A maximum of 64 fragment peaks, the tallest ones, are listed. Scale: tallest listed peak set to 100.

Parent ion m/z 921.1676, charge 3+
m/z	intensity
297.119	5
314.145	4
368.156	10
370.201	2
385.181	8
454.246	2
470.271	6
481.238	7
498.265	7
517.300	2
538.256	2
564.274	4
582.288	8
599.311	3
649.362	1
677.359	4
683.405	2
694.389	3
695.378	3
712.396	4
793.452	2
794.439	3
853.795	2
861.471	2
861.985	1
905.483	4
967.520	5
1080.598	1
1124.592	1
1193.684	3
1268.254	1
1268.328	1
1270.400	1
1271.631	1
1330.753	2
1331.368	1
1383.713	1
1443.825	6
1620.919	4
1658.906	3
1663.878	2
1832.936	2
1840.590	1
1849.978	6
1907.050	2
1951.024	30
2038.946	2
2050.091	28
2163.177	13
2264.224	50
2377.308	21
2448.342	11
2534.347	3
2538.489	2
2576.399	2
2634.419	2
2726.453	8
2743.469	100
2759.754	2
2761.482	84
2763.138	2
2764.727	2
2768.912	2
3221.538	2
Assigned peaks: b3-17 at 297.119 | b3 at 314.145 | b4-17 at 368.156 | b4 at 385.181 | a5 at 470.271 | b5-17 at 481.238 | b5 at 498.265 | y4 at 517.300 | b6-17 at 582.288 | b6 at 599.311 | b7-18 at 694.389 | b7 at 712.396 | b8-18 at 793.452 | b8-17 at 794.439 | y14^2+ at 861.471 | y8 at 967.520 | y9 at 1080.598 | y10 at 1193.684 | y11 at 1330.753 | y12 at 1443.825 | b15-18 at 1663.878 | y15-17 at 1832.936 | y15 at 1849.978 | y16 at 1951.024 | y17 at 2050.091 | y18 at 2163.177 | y19 at 2264.224 | y20 at 2377.308 | y21 at 2448.342 | y22 at 2576.399 | precursor at 2761.482
Leading candidate: QGQAITLVTQYDIHLLHAIEEQIK (0.99)
Formula: C124H201N33O38; Calculated monoisotopic mass: 2760.4810 Da; Mass error: -0.0 ppm; Explained intensity: 67%; Backbone bonds with an ion: 15 of 23; Protein match: Probable ATP-dependent RNA helicase DDX49 (Ddx49, Q4FZF3); Position in protein: 345-368; Order not shown by the fragments: Q1-G2, Y11-D12, H17-E20, E21-K24

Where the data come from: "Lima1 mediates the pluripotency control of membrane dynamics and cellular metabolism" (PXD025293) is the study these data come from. The sample was sourced from Mus musculus. Sample details: treatment: proximity-dependent biotinylation of Lima1 interactors; extract: anti-biotin antibody enrichment of biotinylated peptides. Digestion protease: trypsin. Spectra were acquired on timsTOF Pro. Fragment peaks have been charge-reduced to 1+ wherever their charge could be determined.